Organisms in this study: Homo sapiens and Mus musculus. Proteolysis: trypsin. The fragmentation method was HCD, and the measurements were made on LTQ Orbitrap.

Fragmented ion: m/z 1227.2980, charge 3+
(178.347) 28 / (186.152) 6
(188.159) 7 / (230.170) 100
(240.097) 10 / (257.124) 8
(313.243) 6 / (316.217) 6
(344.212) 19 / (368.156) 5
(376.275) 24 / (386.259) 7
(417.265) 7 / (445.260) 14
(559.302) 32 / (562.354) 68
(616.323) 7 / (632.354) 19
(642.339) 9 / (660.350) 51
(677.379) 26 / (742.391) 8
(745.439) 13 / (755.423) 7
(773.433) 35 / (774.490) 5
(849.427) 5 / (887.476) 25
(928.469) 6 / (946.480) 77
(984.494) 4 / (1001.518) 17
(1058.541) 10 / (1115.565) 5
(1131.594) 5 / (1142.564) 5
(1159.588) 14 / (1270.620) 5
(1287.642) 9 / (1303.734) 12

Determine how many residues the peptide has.
A total of 27 residues.

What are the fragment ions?
376.275 y1+, 562.354 y2+, 677.379 y3+, 849.427 y5+, 946.480 y6+, 1303.734 y7+, 344.212 b1+, 445.260 b2+, 559.302 b3+, 660.350 b4+, 773.433 b5+, 887.476 b6+, 1001.518 b7+, 1058.541 b8+, 1159.588 b9+, 1287.642 b10+, 928.469 y6-H2O+, 642.339 b4-H2O+, 755.423 b5-H2O+, 984.494 b7-NH3+, 1142.564 b9-NH3+, 1270.620 b10-NH3+, 316.217 a1+, 417.265 a2+, 632.354 a4+, 745.439 a5+, 1131.594 a9+, 257.124 int(QQ), 230.170 cleaved tag

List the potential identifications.
- (+229.16)-NTNTINNGTQQQAQSMTTTIK(+229.16)PGDDWK(+229.16) (99%)